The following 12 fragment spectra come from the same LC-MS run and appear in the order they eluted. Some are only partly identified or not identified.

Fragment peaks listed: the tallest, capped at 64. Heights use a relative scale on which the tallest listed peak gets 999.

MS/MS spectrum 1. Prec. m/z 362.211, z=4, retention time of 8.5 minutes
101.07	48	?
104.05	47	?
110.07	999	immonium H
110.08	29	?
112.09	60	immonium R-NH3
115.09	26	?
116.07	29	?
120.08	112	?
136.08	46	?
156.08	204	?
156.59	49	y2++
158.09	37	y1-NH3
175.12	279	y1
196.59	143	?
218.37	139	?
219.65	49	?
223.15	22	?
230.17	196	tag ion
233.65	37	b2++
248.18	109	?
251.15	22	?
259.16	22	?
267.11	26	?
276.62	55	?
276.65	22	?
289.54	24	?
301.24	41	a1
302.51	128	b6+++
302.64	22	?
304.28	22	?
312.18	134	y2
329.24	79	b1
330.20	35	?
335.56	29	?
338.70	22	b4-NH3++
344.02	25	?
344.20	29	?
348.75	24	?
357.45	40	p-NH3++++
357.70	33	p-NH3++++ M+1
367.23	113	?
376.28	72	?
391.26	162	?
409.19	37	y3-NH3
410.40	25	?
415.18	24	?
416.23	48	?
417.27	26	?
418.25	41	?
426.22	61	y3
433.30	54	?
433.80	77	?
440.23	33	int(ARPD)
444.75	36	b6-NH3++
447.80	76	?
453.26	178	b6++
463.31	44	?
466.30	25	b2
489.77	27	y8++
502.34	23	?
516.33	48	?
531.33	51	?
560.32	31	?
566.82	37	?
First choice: (tmt)-VHARPDLNHR as its M+2 isotope (prob. 95%)
Mods: a TMT 6/10/11-plex tag on the N-terminus | Theoretical neutral mass: 1442.8058 Da | Bond coverage: 6 of 9 | Stretches of unproven order: A3-D6

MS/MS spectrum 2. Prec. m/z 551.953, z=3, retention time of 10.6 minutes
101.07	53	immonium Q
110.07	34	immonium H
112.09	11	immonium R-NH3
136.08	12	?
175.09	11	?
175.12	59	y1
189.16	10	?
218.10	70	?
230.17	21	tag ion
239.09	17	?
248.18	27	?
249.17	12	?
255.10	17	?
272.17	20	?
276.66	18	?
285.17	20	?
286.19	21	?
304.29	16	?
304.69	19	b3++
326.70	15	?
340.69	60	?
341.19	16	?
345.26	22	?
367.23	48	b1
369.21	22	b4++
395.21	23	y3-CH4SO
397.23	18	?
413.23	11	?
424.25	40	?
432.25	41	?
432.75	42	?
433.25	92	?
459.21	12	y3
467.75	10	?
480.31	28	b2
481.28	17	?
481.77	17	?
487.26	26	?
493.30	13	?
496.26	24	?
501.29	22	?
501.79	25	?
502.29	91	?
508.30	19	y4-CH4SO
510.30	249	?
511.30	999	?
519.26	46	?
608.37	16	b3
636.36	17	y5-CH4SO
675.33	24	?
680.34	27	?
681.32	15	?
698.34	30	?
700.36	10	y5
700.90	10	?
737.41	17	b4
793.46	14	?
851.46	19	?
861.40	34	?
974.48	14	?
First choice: (tmt)-HLQEN(deam)TQLHM(ox)R as its M+1 isotope (prob. 25%) or (tmt)-HLQENTQ(deam)LHM(ox)R as its M+1 isotope (prob. 20%) or (tmt)-HLQENTQLHM(ox)R as its M+2 isotope (prob. 10%)
A deamidated peptide is hard to tell from a heavier isotope of the unmodified one.

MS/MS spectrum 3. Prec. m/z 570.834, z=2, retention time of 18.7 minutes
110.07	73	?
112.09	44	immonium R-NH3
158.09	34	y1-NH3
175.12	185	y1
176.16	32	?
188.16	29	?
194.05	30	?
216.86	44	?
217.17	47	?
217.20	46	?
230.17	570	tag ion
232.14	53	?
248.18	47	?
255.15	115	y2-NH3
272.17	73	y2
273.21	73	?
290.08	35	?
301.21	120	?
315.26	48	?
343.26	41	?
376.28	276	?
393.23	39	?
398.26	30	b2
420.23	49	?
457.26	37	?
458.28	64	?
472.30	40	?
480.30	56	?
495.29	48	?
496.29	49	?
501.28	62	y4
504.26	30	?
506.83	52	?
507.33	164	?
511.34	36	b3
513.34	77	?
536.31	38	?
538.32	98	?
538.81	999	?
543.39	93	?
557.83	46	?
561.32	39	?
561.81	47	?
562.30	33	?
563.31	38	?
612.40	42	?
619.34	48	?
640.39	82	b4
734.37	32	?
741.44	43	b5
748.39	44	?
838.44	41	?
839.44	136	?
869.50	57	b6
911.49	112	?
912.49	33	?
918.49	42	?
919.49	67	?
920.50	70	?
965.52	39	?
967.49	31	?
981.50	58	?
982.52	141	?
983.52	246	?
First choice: (tmt)-PALETQPR (prob. 60%) or (tmt)-PEALTQPR (prob. 15%)
More than one peptide fits the precursor and some of the fragments.

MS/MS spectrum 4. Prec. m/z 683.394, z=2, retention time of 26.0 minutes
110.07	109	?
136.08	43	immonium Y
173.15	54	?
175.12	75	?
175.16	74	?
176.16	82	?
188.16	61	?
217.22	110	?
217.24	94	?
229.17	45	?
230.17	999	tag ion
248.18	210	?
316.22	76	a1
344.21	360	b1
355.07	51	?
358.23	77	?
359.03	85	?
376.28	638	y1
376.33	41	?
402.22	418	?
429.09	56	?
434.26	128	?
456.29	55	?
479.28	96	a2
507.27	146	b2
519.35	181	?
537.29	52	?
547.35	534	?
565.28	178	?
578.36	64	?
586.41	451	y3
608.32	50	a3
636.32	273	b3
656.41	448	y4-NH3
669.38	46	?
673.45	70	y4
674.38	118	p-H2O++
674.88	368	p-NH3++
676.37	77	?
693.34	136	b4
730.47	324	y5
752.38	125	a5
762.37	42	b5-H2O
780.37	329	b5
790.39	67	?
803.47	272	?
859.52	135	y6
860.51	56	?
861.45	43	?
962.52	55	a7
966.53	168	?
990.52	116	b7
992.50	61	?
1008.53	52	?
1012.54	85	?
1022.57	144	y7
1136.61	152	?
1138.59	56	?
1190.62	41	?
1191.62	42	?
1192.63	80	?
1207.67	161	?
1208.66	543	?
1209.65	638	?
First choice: (tmt)-NYEGSPIK(tmt) (prob. 99%)
Mods: a TMT 6/10/11-plex tag on the N-terminus and a TMT 6/10/11-plex tag on K8 | Theoretical neutral mass: 1364.7706 Da | Bond coverage: 6 of 7 | Stretches of unproven order: P6-I7

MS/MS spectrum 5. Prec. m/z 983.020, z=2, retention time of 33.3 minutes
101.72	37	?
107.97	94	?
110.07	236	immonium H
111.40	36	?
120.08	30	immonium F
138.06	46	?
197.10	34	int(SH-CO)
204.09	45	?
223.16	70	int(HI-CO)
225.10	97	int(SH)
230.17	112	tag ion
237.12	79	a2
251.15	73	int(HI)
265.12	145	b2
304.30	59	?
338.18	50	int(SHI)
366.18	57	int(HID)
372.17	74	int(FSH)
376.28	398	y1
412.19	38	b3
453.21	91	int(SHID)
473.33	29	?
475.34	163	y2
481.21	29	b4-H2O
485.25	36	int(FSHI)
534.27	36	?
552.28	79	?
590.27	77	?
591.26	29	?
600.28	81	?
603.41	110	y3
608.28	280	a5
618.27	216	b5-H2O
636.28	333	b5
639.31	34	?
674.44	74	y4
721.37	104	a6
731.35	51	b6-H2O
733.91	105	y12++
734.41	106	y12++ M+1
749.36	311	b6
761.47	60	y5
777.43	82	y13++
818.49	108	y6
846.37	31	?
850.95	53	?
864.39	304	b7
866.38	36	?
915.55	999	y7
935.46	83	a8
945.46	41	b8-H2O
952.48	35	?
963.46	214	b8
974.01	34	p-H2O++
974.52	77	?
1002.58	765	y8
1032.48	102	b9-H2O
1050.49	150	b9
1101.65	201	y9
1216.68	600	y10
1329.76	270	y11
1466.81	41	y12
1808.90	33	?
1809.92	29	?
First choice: TYFSHIDVSPGSAQVK(tmt) (prob. 99%)
Mods: a TMT 6/10/11-plex tag on K16 | Theoretical neutral mass: 1964.0206 Da | Bond coverage: 14 of 15 | Stretches of unproven order: T1-Y2

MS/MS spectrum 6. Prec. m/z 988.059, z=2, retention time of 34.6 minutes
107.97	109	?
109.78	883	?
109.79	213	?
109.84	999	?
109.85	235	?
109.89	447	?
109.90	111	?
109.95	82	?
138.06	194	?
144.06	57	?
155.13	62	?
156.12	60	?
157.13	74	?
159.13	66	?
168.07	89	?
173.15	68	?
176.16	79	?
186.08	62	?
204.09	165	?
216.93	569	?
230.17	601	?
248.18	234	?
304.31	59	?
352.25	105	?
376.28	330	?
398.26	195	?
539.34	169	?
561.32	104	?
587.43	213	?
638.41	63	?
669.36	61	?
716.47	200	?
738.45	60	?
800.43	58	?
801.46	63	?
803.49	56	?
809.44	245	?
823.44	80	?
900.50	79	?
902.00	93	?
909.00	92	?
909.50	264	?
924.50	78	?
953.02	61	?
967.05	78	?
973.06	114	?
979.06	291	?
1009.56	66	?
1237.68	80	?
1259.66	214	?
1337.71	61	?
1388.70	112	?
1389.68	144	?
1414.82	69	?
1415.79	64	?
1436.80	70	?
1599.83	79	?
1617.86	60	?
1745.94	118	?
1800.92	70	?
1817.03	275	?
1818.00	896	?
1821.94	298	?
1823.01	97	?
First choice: no reliable match

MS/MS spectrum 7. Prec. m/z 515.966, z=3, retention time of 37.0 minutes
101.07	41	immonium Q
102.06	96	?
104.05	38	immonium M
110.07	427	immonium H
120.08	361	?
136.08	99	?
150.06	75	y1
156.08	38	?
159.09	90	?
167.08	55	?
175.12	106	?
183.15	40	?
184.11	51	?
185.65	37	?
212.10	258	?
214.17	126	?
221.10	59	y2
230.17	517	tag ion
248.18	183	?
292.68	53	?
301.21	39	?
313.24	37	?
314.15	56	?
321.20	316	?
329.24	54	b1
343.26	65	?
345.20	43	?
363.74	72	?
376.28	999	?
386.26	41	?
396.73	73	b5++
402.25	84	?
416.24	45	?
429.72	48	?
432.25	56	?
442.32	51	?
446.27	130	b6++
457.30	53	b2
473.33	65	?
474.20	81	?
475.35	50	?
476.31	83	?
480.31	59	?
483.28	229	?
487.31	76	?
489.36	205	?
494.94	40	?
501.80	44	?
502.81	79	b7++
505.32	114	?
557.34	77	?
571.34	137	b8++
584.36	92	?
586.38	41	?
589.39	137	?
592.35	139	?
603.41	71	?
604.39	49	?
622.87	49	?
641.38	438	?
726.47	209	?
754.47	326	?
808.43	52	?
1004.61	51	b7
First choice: (tmt)-VQPTHVIHLAAM (prob. 75%)

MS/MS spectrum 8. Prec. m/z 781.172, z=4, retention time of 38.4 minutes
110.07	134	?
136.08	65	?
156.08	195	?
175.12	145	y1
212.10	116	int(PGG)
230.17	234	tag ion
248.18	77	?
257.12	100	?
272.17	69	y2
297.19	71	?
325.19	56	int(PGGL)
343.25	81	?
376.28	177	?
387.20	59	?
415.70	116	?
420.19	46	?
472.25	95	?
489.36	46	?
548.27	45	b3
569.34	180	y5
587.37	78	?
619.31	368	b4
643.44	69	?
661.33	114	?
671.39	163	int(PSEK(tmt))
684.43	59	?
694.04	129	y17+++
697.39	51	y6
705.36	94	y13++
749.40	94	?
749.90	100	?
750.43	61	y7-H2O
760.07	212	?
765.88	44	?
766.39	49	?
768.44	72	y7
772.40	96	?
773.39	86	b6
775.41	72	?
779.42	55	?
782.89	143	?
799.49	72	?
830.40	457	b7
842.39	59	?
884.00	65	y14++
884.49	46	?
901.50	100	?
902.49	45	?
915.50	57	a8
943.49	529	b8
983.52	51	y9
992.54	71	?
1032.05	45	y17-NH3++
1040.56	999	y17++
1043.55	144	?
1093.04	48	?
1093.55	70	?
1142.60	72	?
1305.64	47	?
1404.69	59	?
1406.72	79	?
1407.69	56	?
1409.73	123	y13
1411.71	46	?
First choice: (tmt)-AC(cam)SAPGGLVPSEK(tmt)PPTMSQAQPSIPR (prob. 99%)
Mods: a TMT 6/10/11-plex tag on the N-terminus, carbamidomethylation on C2 and a TMT 6/10/11-plex tag on K13 | Theoretical neutral mass: 3120.6466 Da | Bond coverage: 14 of 25 | Stretches of unproven order: A1-S3, P5-G6, P10-E12, P14-M17, S18-Q19, P22-I24

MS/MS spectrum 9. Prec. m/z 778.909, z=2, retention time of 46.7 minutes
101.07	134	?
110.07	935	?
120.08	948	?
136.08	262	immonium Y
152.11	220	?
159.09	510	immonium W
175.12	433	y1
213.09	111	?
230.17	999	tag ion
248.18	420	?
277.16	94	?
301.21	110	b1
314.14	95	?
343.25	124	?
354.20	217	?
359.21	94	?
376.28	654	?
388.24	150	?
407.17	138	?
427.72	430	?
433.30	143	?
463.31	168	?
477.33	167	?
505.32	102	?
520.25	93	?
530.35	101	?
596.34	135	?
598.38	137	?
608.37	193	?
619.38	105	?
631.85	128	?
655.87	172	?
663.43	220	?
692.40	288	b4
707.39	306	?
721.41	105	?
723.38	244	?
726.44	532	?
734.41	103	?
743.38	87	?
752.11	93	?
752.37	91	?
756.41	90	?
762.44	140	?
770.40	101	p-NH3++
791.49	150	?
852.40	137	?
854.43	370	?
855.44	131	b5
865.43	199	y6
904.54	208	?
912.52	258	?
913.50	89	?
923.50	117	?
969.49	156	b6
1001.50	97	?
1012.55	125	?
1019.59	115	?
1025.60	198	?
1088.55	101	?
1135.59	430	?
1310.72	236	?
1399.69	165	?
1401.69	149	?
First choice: (tmt)-AYLDYNNLWR (prob. 60%)

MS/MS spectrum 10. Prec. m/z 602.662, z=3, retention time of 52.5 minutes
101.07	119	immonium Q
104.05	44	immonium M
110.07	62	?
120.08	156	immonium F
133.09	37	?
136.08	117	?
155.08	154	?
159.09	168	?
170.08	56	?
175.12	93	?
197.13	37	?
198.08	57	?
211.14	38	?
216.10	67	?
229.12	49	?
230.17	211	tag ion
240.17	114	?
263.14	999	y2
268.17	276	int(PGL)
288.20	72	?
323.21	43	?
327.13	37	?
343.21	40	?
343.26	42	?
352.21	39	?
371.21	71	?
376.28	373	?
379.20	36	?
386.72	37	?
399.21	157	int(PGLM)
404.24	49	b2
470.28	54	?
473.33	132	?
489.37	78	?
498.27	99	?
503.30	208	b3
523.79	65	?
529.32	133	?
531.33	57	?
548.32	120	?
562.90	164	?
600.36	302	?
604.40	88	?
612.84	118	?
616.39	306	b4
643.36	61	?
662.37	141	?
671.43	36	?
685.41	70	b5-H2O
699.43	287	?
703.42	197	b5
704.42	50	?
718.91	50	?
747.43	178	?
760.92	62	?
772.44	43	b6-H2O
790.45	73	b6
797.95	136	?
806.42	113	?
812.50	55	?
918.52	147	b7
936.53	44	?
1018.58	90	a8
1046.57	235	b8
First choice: (tmt)-SSVLSSQQPGLMVPF (prob. 99%)
Mods: a TMT 6/10/11-plex tag on the N-terminus | Theoretical neutral mass: 1804.9596 Da | Bond coverage: 8 of 14 | Stretches of unproven order: S1-S2, P9-V13, P14-F15

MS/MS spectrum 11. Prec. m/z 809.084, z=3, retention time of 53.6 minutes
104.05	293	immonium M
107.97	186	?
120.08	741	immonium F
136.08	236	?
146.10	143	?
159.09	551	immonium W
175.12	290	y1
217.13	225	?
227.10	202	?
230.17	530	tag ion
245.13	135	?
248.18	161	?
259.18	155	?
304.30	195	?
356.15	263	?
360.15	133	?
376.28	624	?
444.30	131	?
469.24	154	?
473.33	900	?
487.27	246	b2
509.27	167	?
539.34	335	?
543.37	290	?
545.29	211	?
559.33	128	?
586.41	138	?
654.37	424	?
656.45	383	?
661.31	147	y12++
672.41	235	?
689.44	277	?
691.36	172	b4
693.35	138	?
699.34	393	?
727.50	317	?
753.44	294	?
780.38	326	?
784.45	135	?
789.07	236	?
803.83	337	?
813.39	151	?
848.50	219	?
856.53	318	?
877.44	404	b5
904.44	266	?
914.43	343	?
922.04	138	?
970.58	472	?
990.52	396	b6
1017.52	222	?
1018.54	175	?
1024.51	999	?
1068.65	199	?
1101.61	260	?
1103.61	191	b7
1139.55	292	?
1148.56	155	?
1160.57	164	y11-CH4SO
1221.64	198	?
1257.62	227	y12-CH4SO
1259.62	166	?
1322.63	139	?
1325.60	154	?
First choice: (tmt)-QEFGWIIPTMM(ox)GNLLSEGR as its M+1 isotope (prob. 25%) or (tmt)-QEFGWIIPTM(ox)MGNLLSEGR as its M+1 isotope (prob. 20%)
Too few site-determining ions to place the modification firmly.

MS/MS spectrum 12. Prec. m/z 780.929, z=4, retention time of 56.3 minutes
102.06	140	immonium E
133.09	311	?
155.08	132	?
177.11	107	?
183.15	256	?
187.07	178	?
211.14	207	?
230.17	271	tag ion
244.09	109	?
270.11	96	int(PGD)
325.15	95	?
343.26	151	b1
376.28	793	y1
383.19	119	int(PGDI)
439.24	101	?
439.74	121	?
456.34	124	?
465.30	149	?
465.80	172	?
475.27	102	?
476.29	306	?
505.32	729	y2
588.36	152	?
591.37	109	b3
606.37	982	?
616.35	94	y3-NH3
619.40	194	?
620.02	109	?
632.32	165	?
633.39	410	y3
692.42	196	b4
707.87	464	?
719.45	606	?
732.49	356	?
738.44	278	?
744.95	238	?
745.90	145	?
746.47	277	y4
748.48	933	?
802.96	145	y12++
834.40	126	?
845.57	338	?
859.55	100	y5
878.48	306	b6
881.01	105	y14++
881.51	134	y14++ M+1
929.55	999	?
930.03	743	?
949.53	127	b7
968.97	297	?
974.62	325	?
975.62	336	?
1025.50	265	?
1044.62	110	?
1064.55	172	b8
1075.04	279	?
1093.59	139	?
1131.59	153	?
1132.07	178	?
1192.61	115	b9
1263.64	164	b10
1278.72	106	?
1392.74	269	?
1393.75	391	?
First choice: (tmt)-ITFTGEADQAPGVEPGDIVLLLQEK(tmt) and a sodium ion in place of a proton (+21.982 Da), position not fixed by the fragments (prob. 90%)

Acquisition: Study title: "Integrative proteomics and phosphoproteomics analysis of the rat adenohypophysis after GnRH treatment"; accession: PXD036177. Sample source (organism): Rattus norvegicus. Conditions of this sample: material: adenohypophysis; multiplexed conditions: negative control and GnRH (gonadorelin) treated. Digestion enzyme: trypsin. Fragmentation was carried out by HCD, with Q Exactive HF as the instrument.